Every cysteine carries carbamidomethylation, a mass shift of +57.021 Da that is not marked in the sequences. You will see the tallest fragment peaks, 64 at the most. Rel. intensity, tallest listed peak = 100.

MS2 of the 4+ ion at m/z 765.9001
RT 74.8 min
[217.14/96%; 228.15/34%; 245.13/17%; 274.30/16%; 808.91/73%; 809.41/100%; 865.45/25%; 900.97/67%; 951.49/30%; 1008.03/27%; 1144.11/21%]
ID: MLSSDQIGTLITALGAGIGRDDFNPDKVR, 0.60
Observed mass: 3059.571 Da
Fragment ions:
a2	217.14
b2	245.13
y15(2+)	808.91
y15(2+) isotope	809.41
y16(2+)	865.45
y17(2+)	900.97
y18(2+)	951.49
y19(2+)	1008.03

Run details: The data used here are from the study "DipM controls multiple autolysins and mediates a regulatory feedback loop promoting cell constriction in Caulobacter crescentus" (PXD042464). The sample was prepared from Caulobacter vibrioides. The study maps protein interaction partners of the cell-division regulator DipM and its autolysin targets in Caulobacter crescentus by crosslinking co-immunoprecipitation and mass spectrometry. These runs belong to the SdpA-FLAG bait experiment, in which the FLAG-tagged lytic transglycosylase SdpA is compared with an untagged SdpA control strain. Recorded for this sample: strain: NA1000 derivative; material: cells; extract: anti-FLAG co-immunoprecipitation after formaldehyde crosslinking. Protein digestion was performed with trypsin. Fragmentation: HCD; instrument: Q Exactive Plus.